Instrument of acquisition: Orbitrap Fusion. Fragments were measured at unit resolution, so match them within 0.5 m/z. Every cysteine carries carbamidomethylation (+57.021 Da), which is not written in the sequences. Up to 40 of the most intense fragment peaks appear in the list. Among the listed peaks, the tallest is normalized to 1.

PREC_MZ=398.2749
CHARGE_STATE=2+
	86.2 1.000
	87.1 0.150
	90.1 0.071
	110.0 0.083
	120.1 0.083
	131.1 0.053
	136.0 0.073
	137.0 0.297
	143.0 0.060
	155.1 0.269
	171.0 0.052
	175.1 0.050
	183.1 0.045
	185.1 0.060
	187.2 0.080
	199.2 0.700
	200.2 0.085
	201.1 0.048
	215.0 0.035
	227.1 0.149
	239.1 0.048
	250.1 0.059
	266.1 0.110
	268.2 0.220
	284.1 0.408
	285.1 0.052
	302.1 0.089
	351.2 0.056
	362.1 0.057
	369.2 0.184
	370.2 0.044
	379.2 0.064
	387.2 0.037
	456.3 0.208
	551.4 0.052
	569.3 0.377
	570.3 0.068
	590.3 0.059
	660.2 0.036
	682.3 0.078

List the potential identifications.
LILSTLK[Label:13C(6)15N(2)]
Estimated probability: 98%

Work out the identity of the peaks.
y1-H2O (137.0), y1 (155.1), a2 (199.2), b2 (227.1), y2-H2O (250.1), y2 (268.2), y3-H2O (351.2), y3 (369.2), y3 isotope (370.2), y4 (456.3), y5-H2O (551.4), y5 (569.3), y5 isotope (570.3), y6 (682.3)

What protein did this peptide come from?
Dynein axonemal assembly factor 5 (DNAAF5, Q86Y56), residues 439 to 445 (not unique: other genes encoding it, 3).